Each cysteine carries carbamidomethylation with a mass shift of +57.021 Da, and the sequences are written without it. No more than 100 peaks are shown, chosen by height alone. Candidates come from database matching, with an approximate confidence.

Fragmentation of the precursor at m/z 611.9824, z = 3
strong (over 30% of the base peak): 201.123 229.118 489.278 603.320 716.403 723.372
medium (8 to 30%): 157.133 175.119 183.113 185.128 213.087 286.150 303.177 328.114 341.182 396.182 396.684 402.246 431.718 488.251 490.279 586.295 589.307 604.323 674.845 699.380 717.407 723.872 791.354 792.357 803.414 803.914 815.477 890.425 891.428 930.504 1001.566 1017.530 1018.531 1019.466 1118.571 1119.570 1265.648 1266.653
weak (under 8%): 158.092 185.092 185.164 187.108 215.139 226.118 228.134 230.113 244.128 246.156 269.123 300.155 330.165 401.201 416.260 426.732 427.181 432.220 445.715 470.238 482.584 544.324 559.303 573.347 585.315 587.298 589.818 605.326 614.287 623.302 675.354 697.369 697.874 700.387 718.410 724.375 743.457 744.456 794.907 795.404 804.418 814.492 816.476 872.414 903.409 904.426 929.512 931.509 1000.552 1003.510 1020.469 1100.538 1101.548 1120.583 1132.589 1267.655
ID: LDPDKFTSDVLNSVQR, probability 0.99
Chemical formula: C79H128N22O28 | Mass error: -0.8 ppm | Matched intensity: 62% | From protein: Uncharacterized protein (SPO2723, Q5LPX3) | Species: Ruegeria pomeroyi | Neutral mass: 1832.925 Da | Residues the ladder does not order: L1-D2, P3-D4
Fragment ions: {"175.119": "y1", "303.177": "y2", "402.246": "y3", "489.278": "y4", "603.320": "y5", "716.403": "y6", "815.477": "y7", "930.504": "y8", "1017.530": "y9", "1118.571": "y10", "1265.648": "y11", "697.369": "y12++", "803.414": "y14++", "229.118": "b2", "1019.466": "b9", "158.092": "y1-NH3", "286.150": "y2-NH3", "585.315": "y5-H2O", "586.295": "y5-NH3", "699.380": "y6-NH3", "794.907": "y14-NH3++", "201.123": "a2", "185.092": "internal-DP-CO", "187.108": "internal-SV", "213.087": "internal-DP", "228.134": "internal-LN", "244.128": "internal-DK", "328.114": "internal-DPD", "341.182": "internal-PDK", "488.251": "internal-PDKF", "490.279": "y4 M+1", "587.298": "y5-NH3 M+1", "604.323": "y5 M+1", "605.326": "y5 M+2", "697.874": "y12++ M+1", "700.387": "y6-NH3 M+1", "717.407": "y6 M+1", "718.410": "y6 M+2", "795.404": "y14-NH3++ M+1", "803.914": "y14++ M+1", "804.418": "y14++ M+2", "816.476": "y7 M+1", "931.509": "y8 M+1", "1018.531": "y9 M+1", "1020.469": "b9 M+1", "1119.570": "y10 M+1", "1120.583": "y10 M+2", "1266.653": "y11 M+1", "1267.655": "y11 M+2"}

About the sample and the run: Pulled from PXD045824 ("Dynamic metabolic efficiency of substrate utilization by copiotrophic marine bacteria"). The study's record names Alteromonas macleodii and Ruegeria pomeroyi DSS-3. Experimental condition: strain: DSS-3; material: cells; medium: acetate. Proteins were cut into peptides with trypsin. Run on Orbitrap Fusion.